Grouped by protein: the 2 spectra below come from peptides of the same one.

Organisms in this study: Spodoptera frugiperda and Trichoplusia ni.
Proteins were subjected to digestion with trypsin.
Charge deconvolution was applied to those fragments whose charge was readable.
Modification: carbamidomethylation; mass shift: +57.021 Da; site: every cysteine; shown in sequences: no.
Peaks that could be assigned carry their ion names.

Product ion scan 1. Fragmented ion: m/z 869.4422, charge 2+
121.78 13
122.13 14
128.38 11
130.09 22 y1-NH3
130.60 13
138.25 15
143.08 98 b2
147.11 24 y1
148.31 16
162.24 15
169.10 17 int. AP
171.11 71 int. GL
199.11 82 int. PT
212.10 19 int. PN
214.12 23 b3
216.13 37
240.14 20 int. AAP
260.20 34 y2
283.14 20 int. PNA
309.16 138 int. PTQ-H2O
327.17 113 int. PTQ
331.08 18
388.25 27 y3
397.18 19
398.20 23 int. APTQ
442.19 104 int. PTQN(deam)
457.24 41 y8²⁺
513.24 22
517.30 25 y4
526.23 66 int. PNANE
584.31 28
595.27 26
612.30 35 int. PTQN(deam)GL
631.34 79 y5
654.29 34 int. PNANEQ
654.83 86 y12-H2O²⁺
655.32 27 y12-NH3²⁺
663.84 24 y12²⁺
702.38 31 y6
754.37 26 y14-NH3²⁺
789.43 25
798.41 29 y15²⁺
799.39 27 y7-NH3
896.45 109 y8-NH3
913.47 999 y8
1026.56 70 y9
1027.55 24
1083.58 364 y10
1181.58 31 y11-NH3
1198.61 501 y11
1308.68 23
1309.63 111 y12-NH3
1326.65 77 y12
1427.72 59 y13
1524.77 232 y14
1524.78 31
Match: AAAPTQN(deam)GLPNANEQLK [confident]

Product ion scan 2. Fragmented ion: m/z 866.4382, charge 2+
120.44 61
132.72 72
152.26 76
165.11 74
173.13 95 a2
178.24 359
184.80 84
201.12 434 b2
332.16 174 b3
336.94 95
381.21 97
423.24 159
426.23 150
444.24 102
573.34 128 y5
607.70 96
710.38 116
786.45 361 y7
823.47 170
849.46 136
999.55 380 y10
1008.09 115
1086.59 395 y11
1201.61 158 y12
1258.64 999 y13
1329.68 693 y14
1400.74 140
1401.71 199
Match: SLMAAGDSGGVNVGELVR [confident]

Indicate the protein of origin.
Ribosome-binding protein 1-like isoform X1 (LOC113504836, A0A7E5WSG9, Trichoplusia ni).

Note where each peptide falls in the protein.
SLMAAGDSGGVNVGELVR (312-329), AAAPTQNGLPNANEQLK (630-646).

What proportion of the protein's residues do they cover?
35 of 944 amino acid residues (4%).